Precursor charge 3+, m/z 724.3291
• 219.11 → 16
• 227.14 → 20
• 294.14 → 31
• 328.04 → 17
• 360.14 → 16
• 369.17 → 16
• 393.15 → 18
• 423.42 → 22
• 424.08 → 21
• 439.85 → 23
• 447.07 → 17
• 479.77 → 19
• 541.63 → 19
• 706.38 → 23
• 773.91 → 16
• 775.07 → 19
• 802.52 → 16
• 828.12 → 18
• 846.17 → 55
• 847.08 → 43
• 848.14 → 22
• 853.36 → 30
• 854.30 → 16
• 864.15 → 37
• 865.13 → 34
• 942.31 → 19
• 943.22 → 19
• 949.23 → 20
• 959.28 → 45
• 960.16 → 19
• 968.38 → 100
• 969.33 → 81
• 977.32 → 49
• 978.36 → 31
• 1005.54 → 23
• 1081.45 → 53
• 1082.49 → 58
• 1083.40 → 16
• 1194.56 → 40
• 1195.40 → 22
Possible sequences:
- PSM[Oxidation]DSEGGSLLLDEDSEVFK | 0.60
- P[Oxidation]SMDSEGGSLLLDEDSEVFK | 0.30
The site of the modification is ambiguous.
Source protein: PDZ and LIM domain protein 2 (PDLIM2, Q96JY6)
Protein positions: 205-224
Organism: Homo sapiens
Precursor neutral mass: 2169.965 Da
Fragment matches for the leading candidate:
• 219.11 → 16 ?
• 227.14 → 20 ?
• 294.14 → 31 y2
• 328.04 → 17 ?
• 360.14 → 16 ?
• 369.17 → 16 ?
• 393.15 → 18 y3
• 423.42 → 22 ?
• 424.08 → 21 ?
• 439.85 → 23 ?
• 447.07 → 17 b4
• 479.77 → 19 ?
• 541.63 → 19 ?
• 706.38 → 23 y6-H2O
• 773.91 → 16 ?
• 775.07 → 19 ?
• 802.52 → 16 ?
• 828.12 → 18 ?
• 846.17 → 55 b9-H2O
• 847.08 → 43 ?
• 848.14 → 22 ?
• 853.36 → 30 y7
• 854.30 → 16 y7 isotope
• 864.15 → 37 b9
• 865.13 → 34 ?
• 942.31 → 19 ?
• 943.22 → 19 ?
• 949.23 → 20 ?
• 959.28 → 45 ?
• 960.16 → 19 ?
• 968.38 → 100 y8
• 969.33 → 81 ?
• 977.32 → 49 b10
• 978.36 → 31 b10 isotope
• 1005.54 → 23 ?
• 1081.45 → 53 y9
• 1082.49 → 58 ?
• 1083.40 → 16 ?
• 1194.56 → 40 y10
• 1195.40 → 22 y10 isotope

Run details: The sample was prepared from Homo sapiens. Protein digestion was performed with trypsin. Instrument: Orbitrap Fusion Lumos, HCD. Fragments were measured at unit resolution, so match them within 0.5 m/z.